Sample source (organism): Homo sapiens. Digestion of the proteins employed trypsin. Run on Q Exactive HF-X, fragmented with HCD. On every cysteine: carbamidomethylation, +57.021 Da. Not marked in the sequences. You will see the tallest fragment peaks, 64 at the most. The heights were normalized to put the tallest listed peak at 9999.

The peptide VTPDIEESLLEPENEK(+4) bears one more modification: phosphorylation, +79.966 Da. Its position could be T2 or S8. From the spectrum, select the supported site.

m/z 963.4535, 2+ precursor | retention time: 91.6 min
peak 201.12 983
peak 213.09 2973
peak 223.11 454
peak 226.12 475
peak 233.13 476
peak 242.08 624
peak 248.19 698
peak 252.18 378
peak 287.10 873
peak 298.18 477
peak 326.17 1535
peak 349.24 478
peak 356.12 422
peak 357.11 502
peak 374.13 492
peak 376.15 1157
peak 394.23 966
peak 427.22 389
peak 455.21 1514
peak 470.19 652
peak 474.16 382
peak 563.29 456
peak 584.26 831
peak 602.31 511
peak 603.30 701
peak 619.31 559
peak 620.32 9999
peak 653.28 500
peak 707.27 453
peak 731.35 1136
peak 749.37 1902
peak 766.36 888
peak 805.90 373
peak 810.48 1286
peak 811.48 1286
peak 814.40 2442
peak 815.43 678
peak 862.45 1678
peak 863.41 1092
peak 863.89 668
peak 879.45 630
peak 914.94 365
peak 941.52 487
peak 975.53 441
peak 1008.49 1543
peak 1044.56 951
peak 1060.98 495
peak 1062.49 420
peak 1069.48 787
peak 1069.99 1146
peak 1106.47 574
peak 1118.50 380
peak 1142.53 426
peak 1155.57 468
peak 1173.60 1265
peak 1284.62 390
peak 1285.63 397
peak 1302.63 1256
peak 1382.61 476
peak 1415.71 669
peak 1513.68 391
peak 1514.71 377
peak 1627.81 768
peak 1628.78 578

Putting the modification on S8 matches b2 at 201.12, b3 at 298.18 and y9 at 1142.53; putting it on T2 does not. site: S8 | peptide: VTPDIEES(ph)LLEPENEK(+4).

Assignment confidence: near certain
Interpreted peaks: 394.23 y3 | 620.32 y5 | 749.37 y6 | 862.45 y7 | 975.53 y8 | 1142.53 y9 | 201.12 b2 | 298.18 b3 | 602.31 y5-H2O | 603.30 y5-NH3 | 731.35 y6-H2O | 1044.56 y9-H3PO4 | 1173.60 y10-H3PO4 | 1302.63 y11-H3PO4 | 1382.61 y11-H2O | 1627.81 y14-H3PO4 | 814.40 y14-H3PO4++ | 766.36 b7-H2O | 213.09 int(PD) | 326.17 int(PDI) | 427.22 int(TPDI) | 455.21 int(PDIE) | 470.19 int(EPEN) | 584.26 int(PDIEE)